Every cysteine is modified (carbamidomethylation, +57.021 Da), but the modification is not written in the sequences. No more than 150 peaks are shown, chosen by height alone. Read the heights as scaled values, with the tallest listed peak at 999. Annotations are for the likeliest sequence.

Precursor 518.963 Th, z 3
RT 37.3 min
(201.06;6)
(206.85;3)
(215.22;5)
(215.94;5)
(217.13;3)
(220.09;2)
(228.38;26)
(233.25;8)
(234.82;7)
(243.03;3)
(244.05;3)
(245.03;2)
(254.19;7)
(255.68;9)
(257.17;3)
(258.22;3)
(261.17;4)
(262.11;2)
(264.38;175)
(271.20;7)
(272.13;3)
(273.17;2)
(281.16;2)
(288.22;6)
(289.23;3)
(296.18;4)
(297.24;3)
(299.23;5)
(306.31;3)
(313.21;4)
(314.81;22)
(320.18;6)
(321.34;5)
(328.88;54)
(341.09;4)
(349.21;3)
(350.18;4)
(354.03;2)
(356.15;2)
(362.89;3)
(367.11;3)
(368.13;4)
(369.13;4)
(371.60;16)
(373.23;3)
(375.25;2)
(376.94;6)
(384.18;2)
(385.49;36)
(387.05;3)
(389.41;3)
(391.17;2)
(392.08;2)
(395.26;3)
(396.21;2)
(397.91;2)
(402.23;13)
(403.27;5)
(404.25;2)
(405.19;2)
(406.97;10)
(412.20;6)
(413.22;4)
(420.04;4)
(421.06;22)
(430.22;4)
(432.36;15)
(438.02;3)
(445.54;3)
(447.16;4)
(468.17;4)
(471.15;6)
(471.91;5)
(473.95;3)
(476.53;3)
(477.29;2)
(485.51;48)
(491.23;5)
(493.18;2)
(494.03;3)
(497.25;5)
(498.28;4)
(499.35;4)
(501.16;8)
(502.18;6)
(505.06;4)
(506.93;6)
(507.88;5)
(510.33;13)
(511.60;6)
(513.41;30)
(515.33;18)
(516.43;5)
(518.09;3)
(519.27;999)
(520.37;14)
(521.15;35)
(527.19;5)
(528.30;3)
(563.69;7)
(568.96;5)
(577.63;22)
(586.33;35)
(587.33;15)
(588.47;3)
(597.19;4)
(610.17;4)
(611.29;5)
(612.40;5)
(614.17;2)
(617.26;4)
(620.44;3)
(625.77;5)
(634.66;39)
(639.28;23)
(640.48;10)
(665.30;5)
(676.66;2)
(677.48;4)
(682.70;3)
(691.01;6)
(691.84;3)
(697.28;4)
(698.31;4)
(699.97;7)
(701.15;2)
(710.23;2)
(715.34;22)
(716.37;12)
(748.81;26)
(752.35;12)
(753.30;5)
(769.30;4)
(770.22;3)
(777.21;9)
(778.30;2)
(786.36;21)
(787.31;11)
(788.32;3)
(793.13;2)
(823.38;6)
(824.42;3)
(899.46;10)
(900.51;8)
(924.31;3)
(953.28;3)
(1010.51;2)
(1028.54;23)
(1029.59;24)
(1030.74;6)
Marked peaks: 264.38 b4^2+, 288.22 y2, 296.18 b2-NH3, 328.88 b5^2+, 402.23 y3, 403.27 y3 M+1, 412.20 b3, 421.06 b7^2+, 485.51 b8^2+, 497.25 y4-H2O, 515.33 y4, 516.43 y4 M+1, 521.15 b9^2+, 527.19 b4, 577.63 b10^2+, 586.33 y5, 587.33 y5 M+1, 634.66 b11^2+, 639.28 b5-NH3, 640.48 b5-NH3 M+1, 715.34 y6, 716.37 y6 M+1, 786.36 y7, 787.31 y7 M+1, 899.46 y8, 1028.54 y9
Rank 1: RRVDELAEALNLR
Confidence: confident
Mods: none
Elemental formula: C65H115N23O21
Share of listed intensity explained: 28%
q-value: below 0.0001
From protein: DEAD-box ATP-dependent RNA helicase CshA (cshA, P96614)
Residues: 252-264
Neutral mass: 1553.867 Da
Order not fixed by the main ion series: R1-V3, L12-R13

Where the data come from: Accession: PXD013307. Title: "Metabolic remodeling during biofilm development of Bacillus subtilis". Material from Bacillus subtilis subsp. subtilis NCIB 3610 = ATCC 6051 = DSM 10 was analysed. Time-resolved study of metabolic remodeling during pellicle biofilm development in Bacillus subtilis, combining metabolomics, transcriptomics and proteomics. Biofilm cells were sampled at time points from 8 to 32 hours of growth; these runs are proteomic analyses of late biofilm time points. Sample conditions: strain: NCIB 3610; material: pellicle biofilm cells; time: 28 h. The protease used was trypsin. Ions fragmented via HCD. Fragment m/z values are accurate only to about 0.5.